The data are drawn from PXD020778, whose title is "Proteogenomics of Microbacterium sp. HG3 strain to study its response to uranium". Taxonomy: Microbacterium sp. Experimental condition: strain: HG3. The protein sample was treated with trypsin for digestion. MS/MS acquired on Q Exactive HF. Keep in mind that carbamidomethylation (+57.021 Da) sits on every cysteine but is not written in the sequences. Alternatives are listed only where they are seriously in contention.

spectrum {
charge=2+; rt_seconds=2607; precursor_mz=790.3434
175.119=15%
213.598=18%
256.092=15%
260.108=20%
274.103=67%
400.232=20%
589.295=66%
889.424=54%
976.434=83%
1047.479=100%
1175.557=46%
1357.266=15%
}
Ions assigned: 175.12 -> y1, 589.30 -> y5, 889.42 -> y7, 976.43 -> y8, 1047.48 -> y9, 1175.56 -> y10, 274.10 -> b3, 256.09 -> b3-H2O, 260.11 -> int. MQ
Best match: DGTMQASWNPSTER (secure)
Modified residues: none | Monoisotopic mass: 1578.6733 Da | Intensity explained: 90% | Backbone bonds with an ion: 7 of 13 | Order taken from the database: D1-T3, W8-N9, P10-E13